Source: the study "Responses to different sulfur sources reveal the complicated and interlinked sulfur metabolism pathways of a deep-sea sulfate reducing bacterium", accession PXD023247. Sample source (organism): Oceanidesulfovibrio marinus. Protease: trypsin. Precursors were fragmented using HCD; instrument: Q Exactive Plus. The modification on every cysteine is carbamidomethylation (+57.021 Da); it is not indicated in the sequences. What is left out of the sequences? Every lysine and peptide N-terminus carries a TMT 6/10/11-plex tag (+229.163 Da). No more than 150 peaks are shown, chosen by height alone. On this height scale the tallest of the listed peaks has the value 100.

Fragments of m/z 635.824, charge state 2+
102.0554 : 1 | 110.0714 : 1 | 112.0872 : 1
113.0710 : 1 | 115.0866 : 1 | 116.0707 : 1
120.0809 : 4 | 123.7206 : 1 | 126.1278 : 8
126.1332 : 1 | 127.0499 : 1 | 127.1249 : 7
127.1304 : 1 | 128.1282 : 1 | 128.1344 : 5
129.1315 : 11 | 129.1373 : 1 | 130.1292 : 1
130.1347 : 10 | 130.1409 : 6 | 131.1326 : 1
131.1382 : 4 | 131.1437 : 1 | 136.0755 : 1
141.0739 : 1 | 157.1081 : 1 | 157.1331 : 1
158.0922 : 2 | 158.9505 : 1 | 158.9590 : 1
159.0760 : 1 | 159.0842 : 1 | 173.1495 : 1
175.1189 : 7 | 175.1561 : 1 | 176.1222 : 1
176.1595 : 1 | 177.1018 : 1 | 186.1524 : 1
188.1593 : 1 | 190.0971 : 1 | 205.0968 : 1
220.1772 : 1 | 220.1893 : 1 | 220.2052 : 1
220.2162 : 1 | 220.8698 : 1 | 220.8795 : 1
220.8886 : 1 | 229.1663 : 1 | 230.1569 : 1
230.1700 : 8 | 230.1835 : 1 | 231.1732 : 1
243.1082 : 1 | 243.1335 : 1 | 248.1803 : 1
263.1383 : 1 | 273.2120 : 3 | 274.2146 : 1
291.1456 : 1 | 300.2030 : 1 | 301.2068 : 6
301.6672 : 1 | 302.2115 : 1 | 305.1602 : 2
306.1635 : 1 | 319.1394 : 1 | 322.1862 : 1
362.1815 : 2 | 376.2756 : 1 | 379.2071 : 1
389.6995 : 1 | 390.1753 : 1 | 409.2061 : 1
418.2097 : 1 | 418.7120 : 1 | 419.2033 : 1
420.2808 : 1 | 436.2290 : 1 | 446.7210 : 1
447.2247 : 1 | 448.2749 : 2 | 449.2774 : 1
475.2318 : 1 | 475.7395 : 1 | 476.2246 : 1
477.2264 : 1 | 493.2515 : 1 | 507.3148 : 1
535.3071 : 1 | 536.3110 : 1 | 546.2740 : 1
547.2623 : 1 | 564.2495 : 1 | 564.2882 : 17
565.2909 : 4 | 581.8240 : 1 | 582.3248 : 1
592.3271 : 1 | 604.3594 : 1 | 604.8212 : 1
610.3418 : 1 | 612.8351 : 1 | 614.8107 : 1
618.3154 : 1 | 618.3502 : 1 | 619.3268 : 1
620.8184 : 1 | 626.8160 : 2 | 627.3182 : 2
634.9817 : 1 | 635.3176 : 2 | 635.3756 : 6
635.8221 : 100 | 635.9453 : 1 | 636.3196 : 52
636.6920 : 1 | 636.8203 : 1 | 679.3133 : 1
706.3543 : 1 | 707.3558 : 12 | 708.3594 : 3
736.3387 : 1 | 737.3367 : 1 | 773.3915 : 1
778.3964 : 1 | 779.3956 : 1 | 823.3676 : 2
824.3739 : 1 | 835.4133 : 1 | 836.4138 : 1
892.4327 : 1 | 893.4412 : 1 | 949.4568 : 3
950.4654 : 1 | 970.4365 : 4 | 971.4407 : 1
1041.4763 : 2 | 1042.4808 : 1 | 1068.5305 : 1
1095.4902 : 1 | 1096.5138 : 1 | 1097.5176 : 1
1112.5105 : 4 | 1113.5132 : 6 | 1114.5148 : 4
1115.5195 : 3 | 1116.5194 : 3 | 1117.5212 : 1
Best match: AFSGDAGGGFR
How sure: confident, 99%
Not ruled out: none
Modified residues: only the fixed ones
Calculated mass: 1269.6305 Da
Share of listed intensity explained: 84%
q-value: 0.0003
Protein: Uncharacterized protein (DQK91_17765, A0A6P1ZCB2)
Protein positions: 28-38
Neutral mass: 1269.633 Da
Cleavage: one end was not made by the enzyme
Order taken from the database: none
Annotated peaks: {"175.1189": "y1", "322.1862": "y2", "379.2071": "y3", "436.2290": "y4", "493.2515": "y5", "564.2882": "y6", "679.3133": "y7", "736.3387": "y8", "823.3676": "y9", "970.4365": "y10", "301.2068": "b1", "448.2749": "b2", "535.3071": "b3", "592.3271": "b4", "707.3558": "b5", "778.3964": "b6", "835.4133": "b7", "892.4327": "b8", "949.4568": "b9", "157.1081": "y1-H2O", "158.0922": "y1-NH3", "305.1602": "y2-NH3", "362.1815": "y3-NH3", "419.2033": "y4-NH3", "476.2246": "y5-NH3", "547.2623": "y6-NH3", "273.2120": "a1", "420.2808": "a2", "507.3148": "a3", "626.8160": "parent-H2O++", "635.8221": "parent++", "177.1018": "internal GF-CO", "205.0968": "internal GF", "243.1082": "internal AGGG", "319.1394": "internal GGGF", "112.0872": "imm. R-NH3", "120.0809": "imm. F", "230.1700": "cleaved tag", "126.1278": "reporter", "126.1332": "reporter", "127.1249": "reporter", "127.1304": "reporter", "128.1282": "reporter", "128.1344": "reporter", "129.1315": "reporter", "129.1373": "reporter", "130.1292": "reporter", "130.1347": "reporter", "130.1409": "reporter", "131.1326": "reporter", "131.1382": "reporter", "131.1437": "reporter", "176.1222": "y1 13C", "231.1732": "cleaved tag 13C", "274.2146": "a1 13C", "302.2115": "b1 13C", "306.1635": "y2-NH3 13C", "449.2774": "b2 13C", "477.2264": "y5-NH3 13C", "536.3110": "b3 13C", "565.2909": "y6 13C", "627.3182": "parent-H2O++ 13C", "636.3196": "parent++ 13C", "636.8203": "parent++ 13C2", "708.3594": "b5 13C", "737.3367": "y8 13C", "779.3956": "b6 13C", "824.3739": "y9 13C", "836.4138": "b7 13C", "893.4412": "b8 13C", "950.4654": "b9 13C", "971.4407": "y10 13C"}